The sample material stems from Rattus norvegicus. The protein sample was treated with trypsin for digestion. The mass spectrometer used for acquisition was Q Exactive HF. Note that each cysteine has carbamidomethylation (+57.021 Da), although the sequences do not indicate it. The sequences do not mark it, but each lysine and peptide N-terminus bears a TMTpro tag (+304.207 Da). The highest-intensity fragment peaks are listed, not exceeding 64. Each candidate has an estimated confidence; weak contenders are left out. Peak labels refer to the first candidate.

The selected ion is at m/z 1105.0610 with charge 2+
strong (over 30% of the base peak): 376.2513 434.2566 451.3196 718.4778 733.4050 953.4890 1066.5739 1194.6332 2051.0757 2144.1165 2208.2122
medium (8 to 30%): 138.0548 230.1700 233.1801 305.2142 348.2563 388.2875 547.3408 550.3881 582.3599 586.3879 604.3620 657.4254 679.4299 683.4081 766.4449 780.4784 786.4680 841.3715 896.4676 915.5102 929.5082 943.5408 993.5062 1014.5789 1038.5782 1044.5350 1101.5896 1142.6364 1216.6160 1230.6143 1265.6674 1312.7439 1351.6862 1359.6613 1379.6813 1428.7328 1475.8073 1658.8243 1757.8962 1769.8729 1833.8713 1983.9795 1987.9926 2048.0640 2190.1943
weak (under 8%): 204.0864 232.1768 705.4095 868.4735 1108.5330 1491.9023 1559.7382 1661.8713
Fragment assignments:
| m/z | ion |
|---|---|
| 451.32 | y1 +K |
| 582.36 | y2 +M |
| 683.41 | y3 +T |
| 993.51 | y5 +YM[Oxidation] |
| 1108.53 | y6 +D |
| 1833.87 | y12 |
| 376.25 | b1 +A |
| 586.39 | b3 +PL |
| 657.43 | b4 +A |
| 786.47 | b5 +E |
| 915.51 | b6 +E |
| 1101.59 | b7 +W |
| 1216.62 | b8 +D |
| 1379.68 | b9 +Y |
| 766.44 | y4-CH4SO |
| 929.51 | y5-CH4SO |
| 1044.54 | y6-CH4SO |
| 1230.61 | y7-CH4SO |
| 1359.66 | y8-CH4SO |
| 1559.74 | y10-CH4SO |
| 1769.87 | y12-CH4SO |
| 348.26 | a1 |
| 1351.69 | a9 |
| 305.21 | tag ion |
Best hit: APLAEEWDYM[Oxidation]TMK - almost certain
Mods: oxidation on M10
Calculated monoisotopic mass: 2208.1092 Da
Precursor mass error: -0.8 ppm
Protein: Amine oxidase [flavin-containing] B (Maob, P19643)
Precursor neutral mass: 2208.107 Da
Order not fixed by the main ion series: P2-L3